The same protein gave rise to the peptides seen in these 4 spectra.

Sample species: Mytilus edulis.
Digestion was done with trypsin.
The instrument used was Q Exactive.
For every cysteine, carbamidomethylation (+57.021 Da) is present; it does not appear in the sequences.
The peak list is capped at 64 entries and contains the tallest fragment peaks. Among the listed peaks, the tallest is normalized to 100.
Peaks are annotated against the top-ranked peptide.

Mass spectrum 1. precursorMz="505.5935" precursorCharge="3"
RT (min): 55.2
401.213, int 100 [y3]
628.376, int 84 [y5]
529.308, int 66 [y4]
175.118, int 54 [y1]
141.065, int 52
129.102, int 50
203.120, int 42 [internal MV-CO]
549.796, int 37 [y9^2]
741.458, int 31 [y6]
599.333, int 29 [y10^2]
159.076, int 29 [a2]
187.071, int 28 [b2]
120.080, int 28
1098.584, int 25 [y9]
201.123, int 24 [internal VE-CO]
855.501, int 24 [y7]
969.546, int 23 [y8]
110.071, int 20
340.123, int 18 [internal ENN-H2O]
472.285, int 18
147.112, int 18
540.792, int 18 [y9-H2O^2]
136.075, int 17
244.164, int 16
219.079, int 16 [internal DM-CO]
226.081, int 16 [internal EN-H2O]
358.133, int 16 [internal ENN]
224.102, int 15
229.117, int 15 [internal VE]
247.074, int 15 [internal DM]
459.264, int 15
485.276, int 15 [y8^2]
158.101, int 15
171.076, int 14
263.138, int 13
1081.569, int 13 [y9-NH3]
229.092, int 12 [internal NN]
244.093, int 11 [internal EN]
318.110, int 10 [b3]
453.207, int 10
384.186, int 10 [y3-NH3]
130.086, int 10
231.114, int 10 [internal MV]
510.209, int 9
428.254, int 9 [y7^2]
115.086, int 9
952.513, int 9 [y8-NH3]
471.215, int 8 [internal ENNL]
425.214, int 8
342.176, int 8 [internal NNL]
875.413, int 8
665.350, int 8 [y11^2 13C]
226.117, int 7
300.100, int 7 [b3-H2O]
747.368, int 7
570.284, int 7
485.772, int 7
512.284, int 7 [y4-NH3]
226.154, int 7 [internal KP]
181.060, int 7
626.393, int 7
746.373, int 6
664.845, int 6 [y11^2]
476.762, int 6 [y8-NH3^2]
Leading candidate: ADMVENNLVKPER (99%)

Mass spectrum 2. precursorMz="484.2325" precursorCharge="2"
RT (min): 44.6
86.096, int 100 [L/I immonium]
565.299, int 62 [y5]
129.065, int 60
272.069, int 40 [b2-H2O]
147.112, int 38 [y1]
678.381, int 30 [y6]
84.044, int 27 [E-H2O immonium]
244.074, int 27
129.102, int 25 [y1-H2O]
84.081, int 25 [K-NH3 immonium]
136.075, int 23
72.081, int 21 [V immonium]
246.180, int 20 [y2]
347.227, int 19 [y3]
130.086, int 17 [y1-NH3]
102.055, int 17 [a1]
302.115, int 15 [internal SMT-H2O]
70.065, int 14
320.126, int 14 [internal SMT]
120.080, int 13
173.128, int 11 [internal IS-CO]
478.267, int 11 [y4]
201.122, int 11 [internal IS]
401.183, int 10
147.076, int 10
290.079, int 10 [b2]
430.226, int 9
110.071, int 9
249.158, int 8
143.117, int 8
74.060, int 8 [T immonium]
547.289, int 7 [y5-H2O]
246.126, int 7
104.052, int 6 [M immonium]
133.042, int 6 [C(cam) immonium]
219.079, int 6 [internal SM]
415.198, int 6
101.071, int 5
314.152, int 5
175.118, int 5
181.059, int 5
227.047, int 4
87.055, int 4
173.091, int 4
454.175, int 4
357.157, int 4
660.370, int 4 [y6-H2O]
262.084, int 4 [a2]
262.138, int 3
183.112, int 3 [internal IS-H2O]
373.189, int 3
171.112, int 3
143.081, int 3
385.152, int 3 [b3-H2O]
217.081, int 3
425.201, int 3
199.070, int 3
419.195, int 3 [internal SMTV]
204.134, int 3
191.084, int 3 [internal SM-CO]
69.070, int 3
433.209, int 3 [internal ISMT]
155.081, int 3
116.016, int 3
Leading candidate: ECISMTVK (99%)

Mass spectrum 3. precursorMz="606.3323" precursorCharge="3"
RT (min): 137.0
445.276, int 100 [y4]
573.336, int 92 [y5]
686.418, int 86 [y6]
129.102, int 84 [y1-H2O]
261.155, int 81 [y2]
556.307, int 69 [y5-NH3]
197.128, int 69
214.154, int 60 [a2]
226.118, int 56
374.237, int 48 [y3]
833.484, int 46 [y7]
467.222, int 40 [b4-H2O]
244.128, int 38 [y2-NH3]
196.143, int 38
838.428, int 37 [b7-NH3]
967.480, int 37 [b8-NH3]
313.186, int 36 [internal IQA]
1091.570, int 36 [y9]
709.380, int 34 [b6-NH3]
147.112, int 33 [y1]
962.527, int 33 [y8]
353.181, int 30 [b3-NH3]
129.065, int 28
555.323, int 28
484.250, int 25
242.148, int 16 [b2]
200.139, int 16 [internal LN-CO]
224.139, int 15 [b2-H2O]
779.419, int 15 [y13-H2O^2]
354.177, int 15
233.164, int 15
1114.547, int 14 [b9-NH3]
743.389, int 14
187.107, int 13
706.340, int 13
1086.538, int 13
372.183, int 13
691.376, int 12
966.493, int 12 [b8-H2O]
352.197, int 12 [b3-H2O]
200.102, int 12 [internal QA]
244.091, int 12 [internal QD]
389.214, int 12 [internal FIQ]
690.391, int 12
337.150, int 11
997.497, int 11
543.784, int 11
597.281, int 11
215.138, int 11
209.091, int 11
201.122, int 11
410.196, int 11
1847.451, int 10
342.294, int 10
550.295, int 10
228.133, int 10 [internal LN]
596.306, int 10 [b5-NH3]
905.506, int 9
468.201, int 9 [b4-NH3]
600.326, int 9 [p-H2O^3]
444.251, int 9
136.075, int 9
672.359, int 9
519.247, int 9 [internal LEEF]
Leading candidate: QIQDKLEEFIQALNK (99%)

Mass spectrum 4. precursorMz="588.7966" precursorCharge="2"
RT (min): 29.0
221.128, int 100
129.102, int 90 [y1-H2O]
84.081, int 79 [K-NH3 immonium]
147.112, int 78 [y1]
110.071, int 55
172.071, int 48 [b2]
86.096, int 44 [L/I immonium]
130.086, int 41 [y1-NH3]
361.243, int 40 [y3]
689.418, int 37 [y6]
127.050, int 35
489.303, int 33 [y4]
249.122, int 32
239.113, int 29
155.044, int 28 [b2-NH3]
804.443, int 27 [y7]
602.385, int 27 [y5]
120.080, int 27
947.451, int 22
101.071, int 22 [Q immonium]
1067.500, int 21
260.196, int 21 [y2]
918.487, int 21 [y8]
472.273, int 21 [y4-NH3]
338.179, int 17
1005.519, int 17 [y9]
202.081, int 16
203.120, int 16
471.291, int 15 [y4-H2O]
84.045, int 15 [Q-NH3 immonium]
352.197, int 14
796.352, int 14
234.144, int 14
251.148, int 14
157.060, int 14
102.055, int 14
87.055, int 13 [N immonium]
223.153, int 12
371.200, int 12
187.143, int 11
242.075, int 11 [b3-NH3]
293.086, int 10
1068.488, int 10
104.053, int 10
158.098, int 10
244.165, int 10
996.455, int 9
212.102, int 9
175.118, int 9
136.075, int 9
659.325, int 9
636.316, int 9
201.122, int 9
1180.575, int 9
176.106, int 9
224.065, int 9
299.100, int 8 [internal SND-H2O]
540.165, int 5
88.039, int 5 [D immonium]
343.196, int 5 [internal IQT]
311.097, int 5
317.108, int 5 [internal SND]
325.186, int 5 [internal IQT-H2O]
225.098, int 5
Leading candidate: GNSNDSIQTIK (99%)

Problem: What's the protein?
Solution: Dynamin-like GTPase OPA1, mitochondrial (MEDL_40727, A0A8S3TBF0).

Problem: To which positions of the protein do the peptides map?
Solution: ECISMTVK (132-139), ADMVENNLVKPER (221-233), GNSNDSIQTIK (258-268), QIQDKLEEFIQALNK (697-711).

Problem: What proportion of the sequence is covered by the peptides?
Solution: The peptides cover 47 of the 713 residues, i.e. 7%.